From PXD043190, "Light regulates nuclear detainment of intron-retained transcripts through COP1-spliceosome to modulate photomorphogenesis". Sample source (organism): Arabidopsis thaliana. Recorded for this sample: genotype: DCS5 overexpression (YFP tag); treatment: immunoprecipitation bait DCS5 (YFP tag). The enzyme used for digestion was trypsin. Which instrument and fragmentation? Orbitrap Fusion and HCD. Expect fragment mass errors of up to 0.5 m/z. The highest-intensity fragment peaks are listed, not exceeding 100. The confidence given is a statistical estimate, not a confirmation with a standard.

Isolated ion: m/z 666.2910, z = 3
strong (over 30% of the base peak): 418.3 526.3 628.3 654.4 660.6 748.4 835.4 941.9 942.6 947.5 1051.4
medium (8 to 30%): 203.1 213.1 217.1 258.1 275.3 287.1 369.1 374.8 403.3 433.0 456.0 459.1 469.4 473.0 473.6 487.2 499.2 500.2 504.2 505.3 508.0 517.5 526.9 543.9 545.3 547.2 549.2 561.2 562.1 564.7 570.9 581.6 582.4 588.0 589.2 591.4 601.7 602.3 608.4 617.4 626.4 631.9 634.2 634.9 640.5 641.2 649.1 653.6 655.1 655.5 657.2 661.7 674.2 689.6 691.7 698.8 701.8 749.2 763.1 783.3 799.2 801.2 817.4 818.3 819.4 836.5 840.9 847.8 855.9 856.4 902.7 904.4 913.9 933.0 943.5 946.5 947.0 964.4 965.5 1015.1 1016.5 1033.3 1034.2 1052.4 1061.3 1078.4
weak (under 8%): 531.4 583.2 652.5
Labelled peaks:
- y2, 275.3
- y3, 403.3
- y6, 748.4
- y7, 835.4
- y7^2, 418.3
- y8, 964.4
- y9, 1051.4
- y9^2, 526.3
- y12^2, 698.8
- y13^2, 763.1
- y15^2, 855.9
- y17^2, 941.9
- y17^3, 628.3
- b3, 287.1
- b10, 1033.3
- y2-17, 258.1
- b6-18, 583.2
- b10^2 or y9-18^2, 517.5
- y7-18 or b8, 817.4
- y7-17 or y14-18^2, 818.3
- y8-18 or b9, 946.5
- precursor-18^3, 660.6
- y6 M+1, 749.2
- y7 M+1, 836.5
- b10 M+1, 1034.2
- y9 M+1, 1052.4
Assignment: NGDGEKDTESESDETKQK
Posterior probability: 99%
Modified residues: none | Intensity explained: 41% | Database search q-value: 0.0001 | Neutral mass: 1995.851 Da | Order taken from the database: G2-D3, G4-E5, D7-E9, D13-T15, Q17-K18